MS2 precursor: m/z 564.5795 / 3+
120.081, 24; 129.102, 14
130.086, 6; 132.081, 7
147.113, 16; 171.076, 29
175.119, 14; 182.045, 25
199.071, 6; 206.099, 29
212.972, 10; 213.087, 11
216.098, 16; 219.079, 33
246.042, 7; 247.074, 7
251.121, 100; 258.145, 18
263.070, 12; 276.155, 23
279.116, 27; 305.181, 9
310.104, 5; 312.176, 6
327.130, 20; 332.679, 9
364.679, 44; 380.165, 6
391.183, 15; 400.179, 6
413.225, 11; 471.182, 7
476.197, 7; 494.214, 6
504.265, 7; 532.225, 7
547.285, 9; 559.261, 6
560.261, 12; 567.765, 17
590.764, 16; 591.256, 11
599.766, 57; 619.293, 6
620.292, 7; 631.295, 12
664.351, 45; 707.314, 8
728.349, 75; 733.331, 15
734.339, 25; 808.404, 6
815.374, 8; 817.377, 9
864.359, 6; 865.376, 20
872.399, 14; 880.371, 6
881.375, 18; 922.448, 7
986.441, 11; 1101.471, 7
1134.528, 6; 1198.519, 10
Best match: MFTNPDNGSPAM(+15.99)THR, probability 99%
Elemental formula: C69H106N22O24S2; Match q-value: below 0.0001; Source protein: Electrogenic sodium bicarbonate cotransporter 1 (SLC4A4, Q9GL77); Taxon: Bos taurus; Neutral mass: 1690.717 Da
Peak annotations: {"175.119": "y1", "312.176": "y2", "413.225": "y3", "560.261": "y4", "631.295": "y5", "728.349": "y6", "364.679": "y6^2", "815.374": "y7", "872.399": "y8", "986.441": "y9", "1101.471": "y10", "1198.519": "y11", "599.766": "y11^2", "707.314": "y13^2", "279.116": "b2", "380.165": "b3", "494.214": "b4", "591.256": "b5", "664.351": "y6-CH4SO", "332.679": "y6-CH4SO^2", "808.404": "y8-CH4SO", "922.448": "y9-CH4SO", "1134.528": "y11-CH4SO", "567.765": "y11-CH4SO^2", "590.764": "y11-H2O^2", "476.197": "b4-H2O", "251.121": "a2", "213.087": "PD internal", "216.098": "TN internal", "219.079": "AM(+15.99) internal", "327.130": "NPD internal", "471.182": "PDNGS internal", "120.081": "F immonium"}
Another precursor seems to contribute: DMM(+15.99)NDIDEK (2+, m/z 563.72): y1 147.113, b2 247.074, y2 276.155, y3 391.183, y4 504.265, y5 619.293, y6 733.331, y7 880.371

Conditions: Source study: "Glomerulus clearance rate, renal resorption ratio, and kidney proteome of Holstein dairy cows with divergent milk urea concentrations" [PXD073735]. The sample was taken from Bos taurus. The sample: strain: German Holstein; material: kidney cortex and medulla; medium: total mixed ration, 15% crude protein. The enzyme used for digestion was trypsin. These spectra were measured on Q Exactive HF.